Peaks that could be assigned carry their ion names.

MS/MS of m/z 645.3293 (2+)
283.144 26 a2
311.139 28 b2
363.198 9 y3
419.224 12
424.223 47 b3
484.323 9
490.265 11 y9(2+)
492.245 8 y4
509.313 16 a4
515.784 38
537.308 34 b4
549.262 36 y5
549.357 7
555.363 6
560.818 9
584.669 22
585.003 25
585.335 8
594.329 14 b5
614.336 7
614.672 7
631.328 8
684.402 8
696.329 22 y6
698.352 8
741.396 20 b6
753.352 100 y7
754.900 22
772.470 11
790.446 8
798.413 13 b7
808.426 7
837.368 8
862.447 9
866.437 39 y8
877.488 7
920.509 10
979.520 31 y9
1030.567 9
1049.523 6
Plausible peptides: {"YFLLGFGESTR": "99%"}
PTMs: none | Chemical formula: C61H88N14O17 | Precursor mass error: -0.9 ppm | Share of listed intensity explained: 63% | Order not fixed by the main ion series: Y1-F2, S9-R11

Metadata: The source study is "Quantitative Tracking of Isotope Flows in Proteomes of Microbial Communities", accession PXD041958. Sample conditions: organism: acid mine drainage microbial community; material: biofilm; time: time point 0; setting: laboratory bioreactor, 40 °C, aerobic. Digestion of the proteins employed trypsin. The fragmentation method was CID, and the measurements were made on LTQ Orbitrap Velos.